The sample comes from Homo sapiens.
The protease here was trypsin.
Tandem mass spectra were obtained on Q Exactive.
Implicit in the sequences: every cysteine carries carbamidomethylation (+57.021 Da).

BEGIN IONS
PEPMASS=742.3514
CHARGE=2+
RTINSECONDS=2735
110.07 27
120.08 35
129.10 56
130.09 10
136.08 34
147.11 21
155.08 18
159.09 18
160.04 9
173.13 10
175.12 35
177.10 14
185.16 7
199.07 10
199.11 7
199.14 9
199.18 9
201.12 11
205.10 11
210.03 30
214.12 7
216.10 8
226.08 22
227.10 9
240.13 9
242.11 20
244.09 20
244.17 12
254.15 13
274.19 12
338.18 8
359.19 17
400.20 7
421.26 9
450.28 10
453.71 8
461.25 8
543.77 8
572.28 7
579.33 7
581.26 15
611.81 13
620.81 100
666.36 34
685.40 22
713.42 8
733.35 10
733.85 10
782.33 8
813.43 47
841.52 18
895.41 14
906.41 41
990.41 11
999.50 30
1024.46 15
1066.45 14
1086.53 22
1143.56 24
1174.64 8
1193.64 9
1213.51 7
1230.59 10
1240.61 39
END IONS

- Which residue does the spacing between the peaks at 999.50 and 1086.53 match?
  The interval measures 87.03 and matches serine (S), residue mass 87.03.

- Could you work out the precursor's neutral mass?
  1482.688 Da, from (m/z − 1.00728) × 2.

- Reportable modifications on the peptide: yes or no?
  No, none.

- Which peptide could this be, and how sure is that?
  ENPGSWFSEFKR
Conf.: almost certain, 99%

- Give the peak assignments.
  m/z 120.08: imm F
m/z 155.08: int(PG)
m/z 159.09: imm W
m/z 175.12: y(1)
m/z 216.10: a(2)
m/z 226.08: b(2)-H2O
m/z 242.11: int(PGS)
m/z 244.09: b(2)
m/z 450.28: y(3)
m/z 543.77: y(8)²⁺
m/z 572.28: y(9)²⁺
m/z 579.33: y(4)
m/z 611.81: y(10)-H2O²⁺
m/z 620.81: y(10)²⁺
m/z 666.36: y(5)
m/z 733.35: precursor-H2O²⁺
m/z 733.85: precursor-NH3²⁺
m/z 813.43: y(6)
m/z 999.50: y(7)
m/z 1086.53: y(8)
m/z 1143.56: y(9)
m/z 1240.61: y(10)